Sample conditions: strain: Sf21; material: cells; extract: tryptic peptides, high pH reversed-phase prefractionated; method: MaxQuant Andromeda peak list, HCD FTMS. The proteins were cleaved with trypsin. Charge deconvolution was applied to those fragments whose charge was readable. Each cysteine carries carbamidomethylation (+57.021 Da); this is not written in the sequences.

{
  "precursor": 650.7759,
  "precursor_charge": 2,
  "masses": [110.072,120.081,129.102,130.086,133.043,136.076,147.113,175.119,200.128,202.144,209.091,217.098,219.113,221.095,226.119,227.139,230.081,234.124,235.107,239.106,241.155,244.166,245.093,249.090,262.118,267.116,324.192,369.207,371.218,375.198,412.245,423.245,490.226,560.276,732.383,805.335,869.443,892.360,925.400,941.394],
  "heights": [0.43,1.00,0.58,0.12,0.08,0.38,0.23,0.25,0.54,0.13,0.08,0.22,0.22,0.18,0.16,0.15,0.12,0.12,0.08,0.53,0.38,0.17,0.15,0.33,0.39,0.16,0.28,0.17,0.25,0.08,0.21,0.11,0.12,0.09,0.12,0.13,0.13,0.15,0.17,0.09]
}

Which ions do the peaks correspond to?
147.113 = y1 +K | 375.198 = y3 +NN | 490.226 = y4 +D | 805.335 = y7 +GEE | 892.360 = y8 +S | 262.118 = b2 +FN | 129.102 = y1-H2O | 130.086 = y1-NH3 | 245.093 = b2-NH3 | 234.124 = a2 | 120.081 = F immonium

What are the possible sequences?
FNFSGEEDNNK
Estimated confidence: 99%

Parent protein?
protein-histidine N-methyltransferase (SFRICE_015928, A0A2H1WW20, Spodoptera frugiperda), residues 6 to 16; the same sequence is also encoded elsewhere (other genes: 1).

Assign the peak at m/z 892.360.
That peak, m/z 892.360, is y8: the last 8 residues (SGEEDNNK), charge 1+.